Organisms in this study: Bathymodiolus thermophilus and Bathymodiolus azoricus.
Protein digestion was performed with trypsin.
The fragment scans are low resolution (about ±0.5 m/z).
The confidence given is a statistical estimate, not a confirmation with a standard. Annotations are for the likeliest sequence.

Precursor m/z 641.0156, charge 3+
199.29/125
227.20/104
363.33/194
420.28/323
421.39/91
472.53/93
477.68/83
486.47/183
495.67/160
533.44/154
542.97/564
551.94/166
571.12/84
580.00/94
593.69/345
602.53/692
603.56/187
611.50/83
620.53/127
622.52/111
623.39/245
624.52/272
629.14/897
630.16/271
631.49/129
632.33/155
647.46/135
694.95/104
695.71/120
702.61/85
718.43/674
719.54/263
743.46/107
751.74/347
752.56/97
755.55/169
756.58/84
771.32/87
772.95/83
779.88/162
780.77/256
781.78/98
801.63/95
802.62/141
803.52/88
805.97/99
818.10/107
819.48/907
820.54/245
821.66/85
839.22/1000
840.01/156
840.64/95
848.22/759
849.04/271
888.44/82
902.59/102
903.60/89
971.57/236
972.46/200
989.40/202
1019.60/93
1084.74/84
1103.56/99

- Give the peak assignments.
  a2 = 199.29, b2 = 227.20, y3 = 363.33, y4 = 420.28, y4 isotope = 421.39, b9-18^2 = 486.47, y5 = 533.44, b10-18^2 = 542.97, b10^2 = 551.94, b11-18^2 = 593.69, b11^2 = 602.53, b12-18^2 = 629.14, y6 = 647.46, b13^2 = 694.95, y7 = 718.43, y7 isotope = 719.54, b14^2 = 751.74, b7 or y14^2 = 755.55, y8 = 819.48, y8 isotope = 820.54, y16-18^2 = 839.22, y16^2 = 848.22, b8 = 902.59, b9-18 = 971.57, y10 = 1019.60

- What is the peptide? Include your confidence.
  LINATEIFSITANLGDTK
ID confidence: 99%

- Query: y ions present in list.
  y3, y4, y5, y6, y7, y8, y10 and y16.

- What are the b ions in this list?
  b2, b8, b10, b11, b13 and b14.

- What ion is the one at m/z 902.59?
  The identity of the m/z 902.59 peak is b8: the first 8 residues (LINATEIF), charge 1+.